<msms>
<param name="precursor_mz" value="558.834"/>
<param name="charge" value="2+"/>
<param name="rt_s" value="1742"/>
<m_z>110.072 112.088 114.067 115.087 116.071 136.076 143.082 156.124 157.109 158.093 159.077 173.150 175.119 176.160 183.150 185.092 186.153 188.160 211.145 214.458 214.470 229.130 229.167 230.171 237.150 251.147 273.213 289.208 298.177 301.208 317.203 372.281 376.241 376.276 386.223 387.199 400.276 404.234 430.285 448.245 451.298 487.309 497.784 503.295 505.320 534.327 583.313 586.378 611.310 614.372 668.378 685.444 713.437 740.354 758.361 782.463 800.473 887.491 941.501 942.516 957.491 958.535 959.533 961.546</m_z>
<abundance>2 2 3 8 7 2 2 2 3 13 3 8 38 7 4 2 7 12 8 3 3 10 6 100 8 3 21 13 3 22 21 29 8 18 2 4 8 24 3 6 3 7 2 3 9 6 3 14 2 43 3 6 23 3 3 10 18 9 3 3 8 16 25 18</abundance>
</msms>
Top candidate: [TMT6plex]-SSPLVSAAR - 99%
Modifications: a TMT 6/10/11-plex tag on the N-terminus; Calculated mass: 1115.6502 Da; Share of listed intensity explained: 52%; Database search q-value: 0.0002; Protein: von Willebrand factor A domain-containing protein 8 (Vwa8, Q8CC88); Protein positions: 497-505
Peak labels:
y1 +R: 175.119
y5: 503.295
b1 +[TMT6plex]-S: 317.203
b2 +S: 404.234
b4 +PL: 614.372
b5 +V: 713.437
b6 +S: 800.473
y1-H2O: 157.109
y1-NH3: 158.093
y2-NH3: 229.130
y4-NH3: 387.199
b2-H2O: 386.223
b6-H2O: 782.463
a1: 289.208
a2: 376.241
a4: 586.378
a5: 685.444
int SPL: 298.177
immonium R-NH3: 112.088
whole tag: 230.171

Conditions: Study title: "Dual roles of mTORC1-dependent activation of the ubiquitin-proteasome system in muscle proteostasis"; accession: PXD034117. Sample organism: Mus musculus. Sample conditions: material: skeletal muscle. Protein digestion was performed with trypsin. MS used: Q Exactive HF.